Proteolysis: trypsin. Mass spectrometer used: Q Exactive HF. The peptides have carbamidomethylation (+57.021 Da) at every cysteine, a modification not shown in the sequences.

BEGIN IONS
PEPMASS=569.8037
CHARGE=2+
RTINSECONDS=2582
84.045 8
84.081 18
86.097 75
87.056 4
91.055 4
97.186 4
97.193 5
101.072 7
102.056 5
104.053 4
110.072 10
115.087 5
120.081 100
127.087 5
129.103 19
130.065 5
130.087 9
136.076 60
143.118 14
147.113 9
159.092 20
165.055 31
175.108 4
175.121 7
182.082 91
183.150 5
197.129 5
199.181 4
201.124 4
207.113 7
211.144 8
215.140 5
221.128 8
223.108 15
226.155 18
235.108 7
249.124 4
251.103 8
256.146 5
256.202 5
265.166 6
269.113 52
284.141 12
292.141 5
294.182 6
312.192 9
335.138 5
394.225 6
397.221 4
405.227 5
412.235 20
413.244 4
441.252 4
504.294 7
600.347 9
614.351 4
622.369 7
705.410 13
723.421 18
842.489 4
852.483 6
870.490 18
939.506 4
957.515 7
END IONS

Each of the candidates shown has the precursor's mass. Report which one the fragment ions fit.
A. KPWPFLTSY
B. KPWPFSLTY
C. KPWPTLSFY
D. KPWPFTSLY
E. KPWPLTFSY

Candidate E: KPWPLTFSY. Count of matched b and y ions: 6 for A, 4 for B, 5 for C, 4 for D and 8 for E.

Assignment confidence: 99%
Ion assignments: 182.082 y_1, 269.113 y_2, 226.155 b_2, 412.235 b_3, 622.369 b_5, 723.421 b_6, 870.490 b_7, 957.515 b_8, 251.103 y_2-18, 394.225 b_3-18, 705.410 b_6-18, 852.483 b_7-18, 939.506 b_8-18, 842.489 a_7, 183.150 int. PL-28, 197.129 int. LT-18, 207.113 int. FS-28, 211.144 int. PL, 215.140 int. LT, 221.128 int. TF-28, 235.108 int. FS, 249.124 int. TF, 256.146 int. PW-28, 284.141 int. PW, 294.182 int. PLT-18, 312.192 int. PLT, 397.221 int. WPL, 84.081 imm. K-17, 86.097 imm. L/I, 120.081 imm. F, 136.076 imm. Y, 159.092 imm. W